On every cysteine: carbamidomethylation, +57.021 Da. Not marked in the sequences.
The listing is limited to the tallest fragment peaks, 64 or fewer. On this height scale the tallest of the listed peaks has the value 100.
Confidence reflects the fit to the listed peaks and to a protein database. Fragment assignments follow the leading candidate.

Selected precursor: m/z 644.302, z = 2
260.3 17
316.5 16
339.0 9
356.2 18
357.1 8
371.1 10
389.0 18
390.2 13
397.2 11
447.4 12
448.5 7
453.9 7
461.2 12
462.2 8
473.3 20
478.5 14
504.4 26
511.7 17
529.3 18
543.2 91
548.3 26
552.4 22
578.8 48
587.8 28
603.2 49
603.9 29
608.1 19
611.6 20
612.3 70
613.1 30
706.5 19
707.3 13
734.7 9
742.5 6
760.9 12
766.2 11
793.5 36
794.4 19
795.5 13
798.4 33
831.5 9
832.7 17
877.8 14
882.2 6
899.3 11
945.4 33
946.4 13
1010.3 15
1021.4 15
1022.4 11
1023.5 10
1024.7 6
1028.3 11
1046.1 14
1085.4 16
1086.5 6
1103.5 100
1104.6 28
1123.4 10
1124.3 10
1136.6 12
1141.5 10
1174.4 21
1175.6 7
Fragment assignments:
  1103.5 y9
  578.8 y10-H2O^2+
  798.4 y6
  945.4 y7
  587.8 y10^2+
  1104.6 y9 13C
  504.4 y4
  552.4 y9^2+
  1174.4 y10
  473.3 y7^2+
  389.0 y3
  260.3 y2
  1085.4 y9-H2O
  1010.3 b9-H2O
  946.4 y7 13C
  1028.3 b9
  766.2 b7-H2O
  899.3 b8
  1123.4 b10-H2O
  1141.5 b10
  1175.6 y10 13C
Putative peptide: IAGTM(+15.99)YMDEIK (98%)
PTMs: oxidation on M5
Matched intensity: 39%
Backbone bonds with an ion: 8 of 10
Source protein: Methyl-accepting chemotaxis protein McpB (mcpB, P39215)
Species: Bacillus subtilis
Precursor neutral mass: 1286.589 Da
Order taken from the database: G3-T4, Y6-M7

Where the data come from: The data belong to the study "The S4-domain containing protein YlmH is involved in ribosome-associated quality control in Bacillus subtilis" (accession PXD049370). Sample source (organism): Bacillus subtilis subsp. subtilis str. 168. The proteins underwent trypsin digestion. Which instrument? Q Exactive Plus. Low-resolution MS/MS; allow 0.5 m/z on fragment masses.